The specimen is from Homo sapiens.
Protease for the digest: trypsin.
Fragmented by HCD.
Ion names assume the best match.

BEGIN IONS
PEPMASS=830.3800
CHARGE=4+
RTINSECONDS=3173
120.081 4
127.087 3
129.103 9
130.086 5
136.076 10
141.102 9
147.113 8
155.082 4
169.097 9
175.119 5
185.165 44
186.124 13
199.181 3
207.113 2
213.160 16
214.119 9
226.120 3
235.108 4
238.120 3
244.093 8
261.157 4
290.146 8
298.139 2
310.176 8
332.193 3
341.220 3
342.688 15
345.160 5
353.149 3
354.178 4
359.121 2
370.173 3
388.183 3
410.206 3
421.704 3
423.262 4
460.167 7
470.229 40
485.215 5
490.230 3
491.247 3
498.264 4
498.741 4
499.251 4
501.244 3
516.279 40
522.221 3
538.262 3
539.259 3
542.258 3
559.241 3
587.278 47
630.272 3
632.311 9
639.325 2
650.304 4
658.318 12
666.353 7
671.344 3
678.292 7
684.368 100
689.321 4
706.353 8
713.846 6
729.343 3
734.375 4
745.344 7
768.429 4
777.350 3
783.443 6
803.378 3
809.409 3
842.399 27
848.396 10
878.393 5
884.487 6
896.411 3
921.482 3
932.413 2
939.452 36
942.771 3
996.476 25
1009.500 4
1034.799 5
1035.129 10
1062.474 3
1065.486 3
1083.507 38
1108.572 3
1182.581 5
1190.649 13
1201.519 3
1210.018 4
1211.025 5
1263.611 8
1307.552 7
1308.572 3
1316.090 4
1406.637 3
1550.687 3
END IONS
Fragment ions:
175.119 y1+ +R
290.146 y2+ +D
490.230 y4+ +AE
587.278 y5+ +P
658.318 y6+ +A
745.344 y7+ +S
939.452 y9+ +PP
470.229 y9++
996.476 y10+ +G
498.741 y10++
1083.507 y11+ +S
542.258 y11++
1182.581 y12+ +V
842.399 b7+
421.704 b7++
1065.486 y11-H2O+
1406.637 b27-NH3++
298.139 internal PAE
359.121 internal DDQ
460.167 internal TDDQ
120.081 Imm-F
Interpretation: NQDEINKNVM(+15.99)SAFGLTDDQVSGPPSAPAEDR, 0.90
Mods: oxidation on M10; Chemical formula: C137H216N40O54S; Monoisotopic mass: 3317.5106 Da; Precursor mass error: -5.9 ppm; Protein's organism: Homo sapiens; Observed mass: 3317.491 Da